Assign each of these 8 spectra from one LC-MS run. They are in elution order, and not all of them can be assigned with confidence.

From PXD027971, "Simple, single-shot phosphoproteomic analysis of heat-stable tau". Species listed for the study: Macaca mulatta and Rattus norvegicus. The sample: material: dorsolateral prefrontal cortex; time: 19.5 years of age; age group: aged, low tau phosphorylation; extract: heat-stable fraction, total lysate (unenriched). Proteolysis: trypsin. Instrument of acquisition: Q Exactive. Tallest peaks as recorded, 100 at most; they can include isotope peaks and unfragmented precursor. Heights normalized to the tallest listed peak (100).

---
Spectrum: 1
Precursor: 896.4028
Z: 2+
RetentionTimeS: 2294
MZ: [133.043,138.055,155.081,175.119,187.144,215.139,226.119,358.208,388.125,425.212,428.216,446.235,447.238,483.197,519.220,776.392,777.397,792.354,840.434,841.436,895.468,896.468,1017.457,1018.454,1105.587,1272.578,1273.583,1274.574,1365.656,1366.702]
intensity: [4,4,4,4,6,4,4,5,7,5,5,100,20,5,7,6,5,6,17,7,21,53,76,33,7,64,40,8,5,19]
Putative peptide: LTGSC[+57.0215]PGTPQSSGDPSSR via the M+1 peak
Confidence in the match: 0.90
Formula: C70H115N23O30S
Fragment annotation: imm C(cam) (133.043); PG internal (155.081); y1 (175.119); a2 (187.144); b2 (215.139); PQ internal (226.119); y4 (446.235); y4 iso1 (447.238); b5 (519.220); y8 (792.354); y10 (1017.457); y10 iso1 (1018.454); y13 (1272.578); y13 iso1 (1273.583)

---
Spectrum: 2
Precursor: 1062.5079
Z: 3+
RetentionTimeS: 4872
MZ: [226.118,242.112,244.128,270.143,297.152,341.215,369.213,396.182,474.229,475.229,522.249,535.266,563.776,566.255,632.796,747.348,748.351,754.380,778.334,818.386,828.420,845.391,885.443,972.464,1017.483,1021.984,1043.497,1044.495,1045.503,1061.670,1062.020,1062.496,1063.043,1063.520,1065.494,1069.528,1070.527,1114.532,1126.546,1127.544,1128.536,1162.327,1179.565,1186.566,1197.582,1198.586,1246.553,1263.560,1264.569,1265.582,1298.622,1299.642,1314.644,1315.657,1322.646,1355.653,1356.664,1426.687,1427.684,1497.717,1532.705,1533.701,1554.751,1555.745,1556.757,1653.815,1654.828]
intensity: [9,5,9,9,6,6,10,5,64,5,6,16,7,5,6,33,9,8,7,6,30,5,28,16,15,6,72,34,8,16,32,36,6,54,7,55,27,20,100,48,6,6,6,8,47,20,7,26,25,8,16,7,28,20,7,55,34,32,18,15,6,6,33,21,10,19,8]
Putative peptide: GPSGPP[+15.9949]GPDGNKGEP[+15.9949]GVVGAAGTAGPSGPSGLP[+15.9949]GER
Confidence in the match: 0.65
Fragment annotation: AGP internal (226.118); b3 (242.112); P[+15.9949]GV internal (270.143); P[+15.9949]GVV internal (369.213); b5 (396.182); y4 (474.229); y4 iso1 (475.229); y11++ (535.266); y12++ (563.776); b7 (566.255); b9 (778.334); y8 (828.420); y9 (885.443); y10 (972.464); y23-H2O++ (1017.483); b24-NH3++ (1021.984); y35+++ (1043.497); y11 (1069.528); y11 iso1 (1070.527); y12 (1126.546); y12 iso1 (1127.544); y13 (1197.582); y13 iso1 (1198.586); b14 (1263.560); b14 iso1 (1264.569); b14 iso2 (1265.582); y14 (1298.622); y15 (1355.653); y15 iso1 (1356.664); y16 (1426.687); y16 iso1 (1427.684); y17 (1497.717); b17 (1532.705); b17 iso1 (1533.701); y18 (1554.751); y18 iso1 (1555.745); y18 iso2 (1556.757); y19 (1653.815); y19 iso1 (1654.828)

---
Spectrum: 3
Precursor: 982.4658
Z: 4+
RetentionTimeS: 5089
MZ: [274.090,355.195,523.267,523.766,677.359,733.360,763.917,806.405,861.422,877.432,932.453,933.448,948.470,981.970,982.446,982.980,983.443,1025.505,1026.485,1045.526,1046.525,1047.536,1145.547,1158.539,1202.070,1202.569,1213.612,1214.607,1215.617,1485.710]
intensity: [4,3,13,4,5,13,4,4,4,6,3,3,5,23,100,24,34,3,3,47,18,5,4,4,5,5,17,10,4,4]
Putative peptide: EKPKEVAEN[+0.9840]QQNQSSDLEEEKGSQPAPAAESQSSLR
Confidence in the match: 0.30
Alternatives: EKPKEVAENQQN[+0.9840]QSSDLEEEKGSQPAPAAESQSSLR 0.30; EKPKEVAENQQNQ[+0.9840]SSDLEEEKGSQPAPAAESQSSLR 0.10; EKPKEVAENQQ[+0.9840]NQSSDLEEEKGSQPAPAAESQSSLR 0.05
Fragment annotation under the best match: b3 (355.195); y10++ (523.267); y10++ iso1 (523.766); y6 (677.359); y7 (806.405); y8 (877.432); y9 (948.470); b9 (1026.485); y10 (1045.526); y10 iso1 (1046.525); y10 iso2 (1047.536); y22++ (1158.539); y23++ (1202.070); y23++ iso1 (1202.569); y12 (1213.612); y12 iso1 (1214.607); y12 iso2 (1215.617); y15 (1485.710)

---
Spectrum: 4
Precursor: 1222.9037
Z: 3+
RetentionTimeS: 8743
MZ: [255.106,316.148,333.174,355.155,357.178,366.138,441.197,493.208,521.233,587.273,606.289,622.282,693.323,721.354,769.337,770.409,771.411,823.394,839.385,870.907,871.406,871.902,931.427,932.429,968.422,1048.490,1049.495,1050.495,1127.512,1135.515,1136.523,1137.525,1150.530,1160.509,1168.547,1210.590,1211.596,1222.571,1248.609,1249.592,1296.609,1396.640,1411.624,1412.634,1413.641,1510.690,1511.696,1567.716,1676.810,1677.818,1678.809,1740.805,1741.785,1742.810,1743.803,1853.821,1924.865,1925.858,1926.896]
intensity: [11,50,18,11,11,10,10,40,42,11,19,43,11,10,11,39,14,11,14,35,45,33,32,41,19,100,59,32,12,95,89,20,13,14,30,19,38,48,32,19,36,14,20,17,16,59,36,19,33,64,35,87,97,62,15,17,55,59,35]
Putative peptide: GISEDSHLESLQDVGQSAAPTFM[+15.9949]ISPETVTGMGEK via the M+2 peak
Confidence in the match: 0.70
Alternatives: GISEDSHLESLQDVGQSAAP[+15.9949]TFMISPETVTGMGEK via the M+2 peak 0.20
The doubt is over which residue is modified.
Fragment annotation under the best match: y3-NH3 (316.148); y3 (333.174); PTFM[+15.9949] internal (493.208); y5 (521.233); PTFM[+15.9949]I internal (606.289); y6 (622.282); PTFM[+15.9949]IS internal (693.323); y7 (721.354); b8 (839.385); y16++ (870.907); y16++ iso1 (871.406); y16++ iso2 (871.902); b9 (968.422); y10 (1048.490); y10 iso1 (1049.495); y10 iso2 (1050.495); y22++ (1127.512); y11 (1135.515); y32+++ (1136.523); b11-H2O (1150.530); b11 (1168.547); y12 (1248.609); b12 (1296.609); b13 (1411.624); b13 iso1 (1412.634); b13 iso2 (1413.641); b14 (1510.690); b14 iso1 (1511.696); b15 (1567.716); y16-CH4SO (1676.810); y16-CH4SO iso1 (1677.818); y16-CH4SO iso2 (1678.809); y16 (1740.805); b18 (1853.821); b19 (1924.865); b19 iso1 (1925.858)

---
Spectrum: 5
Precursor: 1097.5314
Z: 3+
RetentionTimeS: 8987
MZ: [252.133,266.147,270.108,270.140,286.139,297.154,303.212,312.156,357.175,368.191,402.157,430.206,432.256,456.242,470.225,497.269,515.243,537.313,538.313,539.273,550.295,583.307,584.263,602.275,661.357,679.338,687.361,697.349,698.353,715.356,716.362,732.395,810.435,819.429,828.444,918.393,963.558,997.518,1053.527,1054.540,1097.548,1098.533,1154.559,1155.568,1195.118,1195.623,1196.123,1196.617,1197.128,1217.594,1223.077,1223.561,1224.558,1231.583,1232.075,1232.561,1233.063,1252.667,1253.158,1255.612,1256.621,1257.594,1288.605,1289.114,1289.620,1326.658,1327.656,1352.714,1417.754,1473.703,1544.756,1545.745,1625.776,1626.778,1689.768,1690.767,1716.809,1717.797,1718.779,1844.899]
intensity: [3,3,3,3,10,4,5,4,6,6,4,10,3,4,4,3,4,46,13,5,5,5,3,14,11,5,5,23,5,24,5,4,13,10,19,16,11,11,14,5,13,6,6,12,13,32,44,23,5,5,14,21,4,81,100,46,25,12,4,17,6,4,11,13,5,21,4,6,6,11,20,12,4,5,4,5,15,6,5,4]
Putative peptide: LGGSAESLIPGFQSTQGDAFATTSFSAGTAEKR via the M+1 peak
Confidence in the match: 0.60
Alternatives: LGGSAESLIPGFQSTQ[+0.9840]GDAFATTSFSAGTAEKR 0.15; LGGSAESLIPGFQ[+0.9840]STQGDAFATTSFSAGTAEKR 0.15
The extra dalton could be deamidation or an isotope peak.
Fragment annotation under the best match: b4-H2O (297.154); y2 (303.212); b5-H2O (368.191); TQGD internal (402.157); PGFQ internal (430.206); y3 (432.256); b6 (515.243); b7-H2O (584.263); b7 (602.275); y6 (661.357); a8 (687.361); b8-H2O (697.349); b8-H2O iso1 (698.353); b8 (715.356); b8 iso1 (716.362); y7 (732.395); b9-H2O (810.435); y8 (819.429); b9 (828.444); y10 (1053.527); y10 iso1 (1054.540); y11 (1154.559); y11 iso1 (1155.568); y24-NH3++ (1223.077); y24++ (1231.583); y24++ iso1 (1232.075); y12 (1255.612); y12 iso1 (1256.621); y13 (1326.658); y13 iso1 (1327.656); y14 (1473.703); y15 (1544.756); y17 (1716.809); y18 (1844.899)

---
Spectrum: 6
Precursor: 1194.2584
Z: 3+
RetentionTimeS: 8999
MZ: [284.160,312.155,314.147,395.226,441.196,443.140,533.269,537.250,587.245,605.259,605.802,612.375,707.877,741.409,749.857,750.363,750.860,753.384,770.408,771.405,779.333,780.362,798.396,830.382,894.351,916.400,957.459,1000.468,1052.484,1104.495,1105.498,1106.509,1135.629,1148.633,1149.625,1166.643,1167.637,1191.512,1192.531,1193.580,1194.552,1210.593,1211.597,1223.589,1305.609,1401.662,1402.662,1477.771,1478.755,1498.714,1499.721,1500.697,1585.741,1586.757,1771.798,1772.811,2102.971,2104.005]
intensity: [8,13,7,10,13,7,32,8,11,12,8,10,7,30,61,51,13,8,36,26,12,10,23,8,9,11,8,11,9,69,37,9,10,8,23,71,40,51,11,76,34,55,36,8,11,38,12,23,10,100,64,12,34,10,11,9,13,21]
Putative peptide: LAALKDEPQTVPDVPSFGESPPLSPIDMDTQER via the M+1 peak
Confidence in the match: 0.90
Formula: C156H247N39O55S
Fragment annotation: VPS internal (284.160); VPD internal (312.155); SPPL internal (395.226); y4 (533.269); b6 (612.375); b7 (741.409); y13++ (749.857); y13++ iso1 (750.363); y13++ iso2 (750.860); y6 (779.333); y7 (894.351); y9 (1104.495); y9 iso1 (1105.498); y9 iso2 (1106.509); b11-H2O (1148.633); b11-NH3 (1149.625); b11 (1166.643); b11 iso1 (1167.637); y10 (1191.512); y12 (1401.662); y12 iso1 (1402.662); b14 (1477.771); y13 (1498.714); y13 iso1 (1499.721); y14 (1585.741); y14 iso1 (1586.757); y16 (1771.798); y16 iso1 (1772.811); y19 (2102.971)

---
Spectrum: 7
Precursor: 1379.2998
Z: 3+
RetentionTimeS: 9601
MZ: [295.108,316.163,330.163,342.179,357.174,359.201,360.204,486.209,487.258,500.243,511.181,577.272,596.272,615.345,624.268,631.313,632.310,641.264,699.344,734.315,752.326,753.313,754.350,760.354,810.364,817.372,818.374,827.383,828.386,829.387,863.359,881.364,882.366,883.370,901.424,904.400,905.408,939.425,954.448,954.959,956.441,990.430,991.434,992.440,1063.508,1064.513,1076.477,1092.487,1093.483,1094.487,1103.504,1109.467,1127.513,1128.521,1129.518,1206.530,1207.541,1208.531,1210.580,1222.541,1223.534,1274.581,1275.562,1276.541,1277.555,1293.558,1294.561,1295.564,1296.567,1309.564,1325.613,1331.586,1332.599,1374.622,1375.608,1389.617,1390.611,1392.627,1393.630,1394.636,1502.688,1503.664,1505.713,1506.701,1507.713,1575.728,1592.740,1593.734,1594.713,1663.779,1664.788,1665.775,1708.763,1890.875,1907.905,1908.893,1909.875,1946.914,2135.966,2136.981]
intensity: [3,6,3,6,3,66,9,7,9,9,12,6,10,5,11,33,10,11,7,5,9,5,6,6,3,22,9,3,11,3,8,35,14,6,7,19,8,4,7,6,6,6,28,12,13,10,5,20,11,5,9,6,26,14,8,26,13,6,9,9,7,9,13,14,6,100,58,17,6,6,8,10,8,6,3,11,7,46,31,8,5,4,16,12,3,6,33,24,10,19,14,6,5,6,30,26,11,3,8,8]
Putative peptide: MYTDIQEPMLSAAQEQFGGNP[+15.9949]FASLVSNTSSGEGSQPSR via the M+1 peak
Confidence in the match: 0.95
Formula: C174H268N48O65S2
Fragment annotation: b2 (295.108); y6++ (316.163); TDI internal (330.163); y3-NH3 (342.179); DIQ internal (357.174); y3 (359.201); y3 iso1 (360.204); y4 (487.258); b4 (511.181); a5 (596.272); b5 (624.268); y6 (631.313); y6 iso1 (632.310); b6-H2O (734.315); b6 (752.326); y7 (760.354); y8 (817.372); y8 iso1 (818.374); b7-H2O (863.359); b7 (881.364); b7 iso1 (882.366); b7 iso2 (883.370); y9 (904.400); y9 iso1 (905.408); y10 (991.434); y10 iso1 (992.440); y22++ (1076.477); y11 (1092.487); y11 iso1 (1093.483); y11 iso2 (1094.487); b9 (1109.467); y12 (1206.530); y12 iso1 (1207.541); b10 (1222.541); b10 iso1 (1223.534); y13-H2O (1275.562); y13-NH3 (1276.541); y13-NH3 iso1 (1277.555); y13 (1293.558); y13 iso1 (1294.561); y13 iso2 (1295.564); y13 iso3 (1296.567); b11 (1309.564); y14-H2O (1374.622); y14-NH3 (1375.608); y14 (1392.627); y14 iso1 (1393.630); y14 iso2 (1394.636); y15 (1505.713); y16-NH3 (1575.728); y16 (1592.740); y16 iso1 (1593.734); y17 (1663.779); y17 iso1 (1664.788); b15 (1708.763)

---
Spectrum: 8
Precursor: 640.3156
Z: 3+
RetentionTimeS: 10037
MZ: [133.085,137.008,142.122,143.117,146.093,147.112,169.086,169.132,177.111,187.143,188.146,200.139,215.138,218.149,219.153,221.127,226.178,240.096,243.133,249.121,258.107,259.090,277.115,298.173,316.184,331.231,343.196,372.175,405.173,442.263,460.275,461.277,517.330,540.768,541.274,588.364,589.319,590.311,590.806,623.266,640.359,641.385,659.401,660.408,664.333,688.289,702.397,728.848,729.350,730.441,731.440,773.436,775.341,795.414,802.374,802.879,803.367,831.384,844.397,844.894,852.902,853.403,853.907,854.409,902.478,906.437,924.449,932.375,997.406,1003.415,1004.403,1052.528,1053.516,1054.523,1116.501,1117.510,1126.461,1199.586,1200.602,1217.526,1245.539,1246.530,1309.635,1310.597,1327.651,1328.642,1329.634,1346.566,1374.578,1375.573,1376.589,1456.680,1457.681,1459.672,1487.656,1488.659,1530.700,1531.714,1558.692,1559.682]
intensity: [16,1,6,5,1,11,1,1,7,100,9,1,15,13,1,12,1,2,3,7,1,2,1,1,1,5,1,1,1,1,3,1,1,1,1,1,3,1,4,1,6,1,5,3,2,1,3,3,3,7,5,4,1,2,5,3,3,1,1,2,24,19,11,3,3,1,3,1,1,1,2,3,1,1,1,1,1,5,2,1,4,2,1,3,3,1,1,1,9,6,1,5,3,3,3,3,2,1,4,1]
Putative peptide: TITFEQFQEALEELAK, carrying a sodium ion in place of a proton (+21.982 Da) at an undetermined site
Confidence in the match: 0.90
Fragment annotation: y1 (147.112); a2 (187.143); a2 iso1 (188.146); y2-H2O (200.139); b2 (215.138); y2 (218.149); y2 iso1 (219.153); TF-CO internal (221.127); EQ-H2O internal (240.096); LE internal (243.133); TF internal (249.121); EQ internal (258.107); EE internal (259.090); FE internal (277.115); b3-H2O (298.173); b3 (316.184); y3 (331.231); y6-NH3++ (343.196); LEE internal (372.175); FEQ internal (405.173); y4-H2O (442.263); y4 (460.275); y4 iso1 (461.277); y5 (589.319); y11++ (664.333); y6 (702.397); y12++ (728.848); y12++ iso1 (729.350); y7 (773.436); y13++ (802.374); y13++ iso1 (802.879); y14-NH3++ (844.397); y14-NH3++ iso1 (844.894); y14++ (852.902); y14++ iso1 (853.403); y14++ iso2 (853.907); y14++ iso3 (854.409); y8-H2O (906.437); y8 (924.449); y9 (1052.528); y10 (1199.586); b10 (1217.526); y11-H2O (1309.635); y11-NH3 (1310.597); y11 (1327.651); y12 (1456.680); y12 iso1 (1457.681); b12 (1459.672)